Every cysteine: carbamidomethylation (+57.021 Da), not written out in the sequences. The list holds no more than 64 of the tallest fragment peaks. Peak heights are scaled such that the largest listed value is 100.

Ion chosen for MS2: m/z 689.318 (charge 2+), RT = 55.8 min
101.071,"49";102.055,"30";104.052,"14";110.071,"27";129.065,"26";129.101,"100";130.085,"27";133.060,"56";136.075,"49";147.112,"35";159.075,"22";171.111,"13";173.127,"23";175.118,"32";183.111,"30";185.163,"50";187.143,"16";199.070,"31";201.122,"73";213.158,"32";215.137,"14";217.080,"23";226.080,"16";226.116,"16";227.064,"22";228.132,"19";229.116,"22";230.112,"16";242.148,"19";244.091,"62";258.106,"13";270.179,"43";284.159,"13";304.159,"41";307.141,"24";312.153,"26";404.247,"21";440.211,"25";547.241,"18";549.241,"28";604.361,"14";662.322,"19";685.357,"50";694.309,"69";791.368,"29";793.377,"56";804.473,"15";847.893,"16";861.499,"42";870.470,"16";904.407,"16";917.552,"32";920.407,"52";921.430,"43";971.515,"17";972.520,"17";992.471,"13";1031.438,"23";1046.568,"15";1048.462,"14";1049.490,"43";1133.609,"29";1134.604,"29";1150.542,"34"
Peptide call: ESLQEELNQCK [0.99]
Modified residues: only the fixed ones | Calculated monoisotopic mass: 1376.6242 Da | Matched intensity: 28% | Protein match: Utrophin (utrn, A0A671WSR7) | Taxon: Sparus aurata | Residues the ladder does not order: E1-S2, N8-Q9
Peak labels:
mz,ion
101.071,imm Q
102.055,a(1)
129.101,y(1)-H2O
130.085,y(1)-NH3
147.112,y(1)
199.070,b(2)-H2O
217.080,b(2)
307.141,y(2)
312.153,b(3)-H2O
440.211,b(4)-H2O
549.241,y(4)
662.322,y(5)
791.368,y(6)
920.407,y(7)
1031.438,y(8)-NH3
1048.462,y(8)

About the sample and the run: The biological material was derived from Sparus aurata. Experimental condition: material: skin mucus; treatment: hypoxia. The proteins were cleaved with trypsin. Measurements were performed with Q Exactive as the instrument.